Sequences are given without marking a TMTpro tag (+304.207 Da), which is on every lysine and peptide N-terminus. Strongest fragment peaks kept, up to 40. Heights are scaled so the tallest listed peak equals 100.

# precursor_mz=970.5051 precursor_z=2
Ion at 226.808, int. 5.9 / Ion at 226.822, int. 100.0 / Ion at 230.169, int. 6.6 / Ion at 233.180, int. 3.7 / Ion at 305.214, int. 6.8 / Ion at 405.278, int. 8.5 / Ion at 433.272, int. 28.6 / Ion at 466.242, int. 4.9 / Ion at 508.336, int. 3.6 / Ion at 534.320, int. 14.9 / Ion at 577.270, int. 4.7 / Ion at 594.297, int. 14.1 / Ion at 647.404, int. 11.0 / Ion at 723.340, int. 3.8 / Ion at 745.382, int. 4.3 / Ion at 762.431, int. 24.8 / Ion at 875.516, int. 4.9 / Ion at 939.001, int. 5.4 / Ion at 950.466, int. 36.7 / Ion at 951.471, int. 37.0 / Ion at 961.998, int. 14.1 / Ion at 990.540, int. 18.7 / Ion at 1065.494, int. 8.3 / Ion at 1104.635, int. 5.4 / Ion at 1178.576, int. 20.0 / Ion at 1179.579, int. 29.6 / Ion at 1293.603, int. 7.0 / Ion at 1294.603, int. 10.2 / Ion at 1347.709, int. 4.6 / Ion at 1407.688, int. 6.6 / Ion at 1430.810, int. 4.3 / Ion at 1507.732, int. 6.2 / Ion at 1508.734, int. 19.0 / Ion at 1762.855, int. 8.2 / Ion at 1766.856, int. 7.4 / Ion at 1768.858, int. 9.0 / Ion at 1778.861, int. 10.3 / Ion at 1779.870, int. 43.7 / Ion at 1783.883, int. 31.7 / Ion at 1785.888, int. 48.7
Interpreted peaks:
whole tag	305.214
a(1)	405.278
b(1)	433.272
y(4)	466.242
b(2)	534.320
y(5)-17	577.270
y(5)	594.297
b(3)	647.404
y(6)	723.340
b(4)	762.431
b(5)	875.516
y(8)	950.466
y(8) M+1	951.471
prec-17^2+	961.998
b(6)	990.540
y(9)	1065.494
y(10)	1178.576
y(11)	1293.603
y(11) M+1	1294.603
y(13)	1507.732
Sequence: QTIDLDINEQSFGR, 0.45; alternatively QTLDLDINEQSFGR, 0.45
Observed mass: 1938.996 Da

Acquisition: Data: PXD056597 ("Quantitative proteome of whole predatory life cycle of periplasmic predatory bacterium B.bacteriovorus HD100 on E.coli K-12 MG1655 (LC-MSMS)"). The sample under study is from Bdellovibrio bacteriovorus HD100. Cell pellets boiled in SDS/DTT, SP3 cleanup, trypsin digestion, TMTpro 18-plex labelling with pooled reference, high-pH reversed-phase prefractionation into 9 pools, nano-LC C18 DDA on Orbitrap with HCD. Sample details: strain: HD100 and K-12 MG1655; material: cell pellet; genotype: wild type; medium: Ca/HEPES buffer. The protease here was trypsin. Acquisition was done on Orbitrap Fusion Lumos.